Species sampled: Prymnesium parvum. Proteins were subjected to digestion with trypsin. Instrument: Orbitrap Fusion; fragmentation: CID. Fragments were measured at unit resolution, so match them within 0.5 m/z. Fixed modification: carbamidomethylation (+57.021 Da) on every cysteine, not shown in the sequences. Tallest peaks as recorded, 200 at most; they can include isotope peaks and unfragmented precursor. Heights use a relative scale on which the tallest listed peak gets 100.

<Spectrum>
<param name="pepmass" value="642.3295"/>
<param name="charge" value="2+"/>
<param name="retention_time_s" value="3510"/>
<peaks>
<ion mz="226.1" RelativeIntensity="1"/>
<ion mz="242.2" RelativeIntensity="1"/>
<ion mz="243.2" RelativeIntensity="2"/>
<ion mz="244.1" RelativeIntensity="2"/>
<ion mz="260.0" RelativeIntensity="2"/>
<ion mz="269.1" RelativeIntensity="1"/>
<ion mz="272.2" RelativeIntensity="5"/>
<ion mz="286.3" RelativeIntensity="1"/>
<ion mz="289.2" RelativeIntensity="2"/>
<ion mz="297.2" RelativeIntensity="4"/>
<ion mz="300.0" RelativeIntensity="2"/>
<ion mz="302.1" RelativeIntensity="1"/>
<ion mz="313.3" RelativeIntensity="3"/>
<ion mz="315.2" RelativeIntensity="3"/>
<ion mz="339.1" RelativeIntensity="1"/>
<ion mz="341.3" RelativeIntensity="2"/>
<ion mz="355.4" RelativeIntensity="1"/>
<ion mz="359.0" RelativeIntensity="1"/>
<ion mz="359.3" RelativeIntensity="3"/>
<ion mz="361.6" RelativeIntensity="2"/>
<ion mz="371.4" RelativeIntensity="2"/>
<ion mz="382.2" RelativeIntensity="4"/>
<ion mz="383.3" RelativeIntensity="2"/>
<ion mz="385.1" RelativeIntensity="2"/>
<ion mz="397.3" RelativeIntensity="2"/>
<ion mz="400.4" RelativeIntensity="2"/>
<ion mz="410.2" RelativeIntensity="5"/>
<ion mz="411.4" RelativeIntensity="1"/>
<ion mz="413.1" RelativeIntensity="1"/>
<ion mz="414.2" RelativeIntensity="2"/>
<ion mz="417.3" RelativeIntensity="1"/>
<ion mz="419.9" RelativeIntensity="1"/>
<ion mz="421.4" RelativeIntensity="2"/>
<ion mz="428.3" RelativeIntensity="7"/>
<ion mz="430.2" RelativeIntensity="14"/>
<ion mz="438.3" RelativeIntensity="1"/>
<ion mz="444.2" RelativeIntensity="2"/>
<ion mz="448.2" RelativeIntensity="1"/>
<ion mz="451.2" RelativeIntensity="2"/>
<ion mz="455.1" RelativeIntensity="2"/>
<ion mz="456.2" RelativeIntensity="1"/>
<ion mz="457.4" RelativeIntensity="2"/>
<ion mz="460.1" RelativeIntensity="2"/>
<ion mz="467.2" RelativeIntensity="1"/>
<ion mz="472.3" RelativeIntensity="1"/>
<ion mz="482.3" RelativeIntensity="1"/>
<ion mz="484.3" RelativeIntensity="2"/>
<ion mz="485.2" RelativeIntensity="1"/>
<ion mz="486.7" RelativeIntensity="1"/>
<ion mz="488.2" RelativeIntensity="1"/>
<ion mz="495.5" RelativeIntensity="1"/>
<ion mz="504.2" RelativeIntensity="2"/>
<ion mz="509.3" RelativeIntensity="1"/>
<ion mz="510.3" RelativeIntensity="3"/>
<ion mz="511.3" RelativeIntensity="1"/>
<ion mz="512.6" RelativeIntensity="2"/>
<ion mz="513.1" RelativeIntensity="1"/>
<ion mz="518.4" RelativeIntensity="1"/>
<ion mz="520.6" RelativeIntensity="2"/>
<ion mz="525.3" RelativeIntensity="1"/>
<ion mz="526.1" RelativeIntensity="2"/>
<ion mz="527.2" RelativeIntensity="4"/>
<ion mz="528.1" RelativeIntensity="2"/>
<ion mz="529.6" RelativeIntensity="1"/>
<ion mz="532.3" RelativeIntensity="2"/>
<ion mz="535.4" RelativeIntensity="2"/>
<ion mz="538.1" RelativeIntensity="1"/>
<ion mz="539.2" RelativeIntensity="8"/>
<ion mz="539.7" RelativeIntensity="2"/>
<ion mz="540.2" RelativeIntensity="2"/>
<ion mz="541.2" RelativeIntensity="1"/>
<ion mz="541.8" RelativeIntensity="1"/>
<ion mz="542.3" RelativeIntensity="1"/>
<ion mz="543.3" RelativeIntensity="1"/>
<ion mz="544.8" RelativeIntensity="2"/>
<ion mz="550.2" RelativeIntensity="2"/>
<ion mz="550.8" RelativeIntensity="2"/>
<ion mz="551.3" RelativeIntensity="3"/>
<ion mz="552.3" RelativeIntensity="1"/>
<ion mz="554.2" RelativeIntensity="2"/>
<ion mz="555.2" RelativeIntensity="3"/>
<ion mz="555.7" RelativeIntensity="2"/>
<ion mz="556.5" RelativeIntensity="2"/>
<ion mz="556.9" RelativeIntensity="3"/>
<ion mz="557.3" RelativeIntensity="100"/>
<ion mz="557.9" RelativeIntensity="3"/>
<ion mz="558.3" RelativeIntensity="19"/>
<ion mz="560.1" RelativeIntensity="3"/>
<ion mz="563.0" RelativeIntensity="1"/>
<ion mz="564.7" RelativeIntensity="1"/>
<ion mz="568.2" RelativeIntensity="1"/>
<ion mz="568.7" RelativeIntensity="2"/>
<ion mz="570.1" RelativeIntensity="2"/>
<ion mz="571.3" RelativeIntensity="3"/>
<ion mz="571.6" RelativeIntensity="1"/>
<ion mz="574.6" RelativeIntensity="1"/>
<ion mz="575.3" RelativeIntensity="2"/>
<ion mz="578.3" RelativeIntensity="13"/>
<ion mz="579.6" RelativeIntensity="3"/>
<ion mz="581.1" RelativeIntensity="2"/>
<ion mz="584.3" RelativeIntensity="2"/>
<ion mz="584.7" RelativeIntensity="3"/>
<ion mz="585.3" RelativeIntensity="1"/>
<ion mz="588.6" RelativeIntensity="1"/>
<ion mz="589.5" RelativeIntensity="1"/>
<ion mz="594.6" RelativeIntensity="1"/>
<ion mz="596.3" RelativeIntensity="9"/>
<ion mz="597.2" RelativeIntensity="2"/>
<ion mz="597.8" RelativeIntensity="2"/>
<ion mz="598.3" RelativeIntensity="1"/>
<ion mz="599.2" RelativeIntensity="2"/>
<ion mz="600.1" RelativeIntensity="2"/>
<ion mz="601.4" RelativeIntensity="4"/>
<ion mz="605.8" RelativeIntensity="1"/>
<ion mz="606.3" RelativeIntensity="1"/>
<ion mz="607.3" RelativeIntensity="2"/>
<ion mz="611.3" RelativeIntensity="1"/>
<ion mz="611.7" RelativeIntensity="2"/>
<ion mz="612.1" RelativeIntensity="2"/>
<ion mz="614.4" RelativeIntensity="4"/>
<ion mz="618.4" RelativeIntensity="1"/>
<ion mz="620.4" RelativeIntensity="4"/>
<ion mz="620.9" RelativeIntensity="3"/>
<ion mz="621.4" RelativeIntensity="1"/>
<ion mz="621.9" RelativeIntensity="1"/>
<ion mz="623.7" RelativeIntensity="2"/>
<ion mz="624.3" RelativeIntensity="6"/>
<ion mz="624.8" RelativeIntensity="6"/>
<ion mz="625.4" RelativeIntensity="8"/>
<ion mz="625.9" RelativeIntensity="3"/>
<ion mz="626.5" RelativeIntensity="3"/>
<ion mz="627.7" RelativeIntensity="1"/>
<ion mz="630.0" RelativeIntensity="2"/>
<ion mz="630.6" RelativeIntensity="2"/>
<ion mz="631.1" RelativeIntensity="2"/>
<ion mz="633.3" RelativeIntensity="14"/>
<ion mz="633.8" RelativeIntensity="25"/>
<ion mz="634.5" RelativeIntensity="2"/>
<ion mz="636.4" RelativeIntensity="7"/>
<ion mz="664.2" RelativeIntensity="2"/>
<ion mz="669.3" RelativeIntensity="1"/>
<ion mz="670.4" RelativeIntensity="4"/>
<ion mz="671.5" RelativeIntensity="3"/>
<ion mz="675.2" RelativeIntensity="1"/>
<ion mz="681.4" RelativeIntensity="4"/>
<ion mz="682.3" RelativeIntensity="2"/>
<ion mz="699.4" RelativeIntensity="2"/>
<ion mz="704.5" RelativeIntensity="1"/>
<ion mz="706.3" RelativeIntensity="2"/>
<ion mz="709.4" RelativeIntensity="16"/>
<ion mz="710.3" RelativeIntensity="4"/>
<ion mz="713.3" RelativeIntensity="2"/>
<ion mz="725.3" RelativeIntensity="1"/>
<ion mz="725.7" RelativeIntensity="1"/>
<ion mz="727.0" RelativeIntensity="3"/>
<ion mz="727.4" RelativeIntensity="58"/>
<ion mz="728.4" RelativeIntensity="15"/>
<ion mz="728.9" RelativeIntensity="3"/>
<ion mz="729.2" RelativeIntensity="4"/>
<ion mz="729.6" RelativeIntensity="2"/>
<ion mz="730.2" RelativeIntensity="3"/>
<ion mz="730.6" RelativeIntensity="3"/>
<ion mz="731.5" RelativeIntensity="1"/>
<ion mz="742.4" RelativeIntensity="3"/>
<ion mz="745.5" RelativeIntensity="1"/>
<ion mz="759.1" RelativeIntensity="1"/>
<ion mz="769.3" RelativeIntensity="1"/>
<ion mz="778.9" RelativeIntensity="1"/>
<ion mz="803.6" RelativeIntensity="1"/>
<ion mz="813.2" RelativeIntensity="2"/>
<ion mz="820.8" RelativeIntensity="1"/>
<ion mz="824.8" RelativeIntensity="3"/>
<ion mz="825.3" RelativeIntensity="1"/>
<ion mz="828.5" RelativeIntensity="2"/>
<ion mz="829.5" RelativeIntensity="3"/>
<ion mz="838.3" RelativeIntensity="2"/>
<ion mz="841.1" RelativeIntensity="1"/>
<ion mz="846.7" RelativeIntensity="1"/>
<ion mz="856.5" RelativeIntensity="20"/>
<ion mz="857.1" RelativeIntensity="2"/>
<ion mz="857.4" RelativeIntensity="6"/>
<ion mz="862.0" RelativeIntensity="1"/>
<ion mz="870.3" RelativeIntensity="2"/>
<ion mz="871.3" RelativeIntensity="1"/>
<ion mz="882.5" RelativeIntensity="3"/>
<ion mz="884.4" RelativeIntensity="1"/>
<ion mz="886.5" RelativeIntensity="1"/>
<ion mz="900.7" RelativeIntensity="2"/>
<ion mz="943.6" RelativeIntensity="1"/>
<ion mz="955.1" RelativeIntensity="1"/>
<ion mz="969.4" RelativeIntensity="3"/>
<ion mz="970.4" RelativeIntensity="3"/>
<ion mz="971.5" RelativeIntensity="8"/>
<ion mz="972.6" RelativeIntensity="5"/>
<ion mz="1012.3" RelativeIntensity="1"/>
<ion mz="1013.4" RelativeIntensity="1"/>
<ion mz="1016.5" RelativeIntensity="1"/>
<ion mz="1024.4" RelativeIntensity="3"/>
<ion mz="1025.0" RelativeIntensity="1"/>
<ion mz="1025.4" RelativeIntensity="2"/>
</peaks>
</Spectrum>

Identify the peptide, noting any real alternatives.
- EGGAIEGIPTSPR	99%

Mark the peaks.
272.2 [y2+] | 359.3 [y3+] | 670.4 [y6+] | 727.4 [y7+] | 856.5 [y8+] | 578.3 [y12++] | 315.2 [b4+] | 428.3 [b5+] | 614.4 [b7+] | 297.2 [b4-H2O+] | 410.2 [b5-H2O+] | 539.2 [b6-H2O+] | 596.3 [b7-H2O+] | 557.3 [y5+ or b6+] | 709.4 [b8-H2O+ or y7-H2O+] | 633.3 [precursor-H2O++] | 597.2 [b7-H2O+ isotope] | 728.4 [y7+ isotope]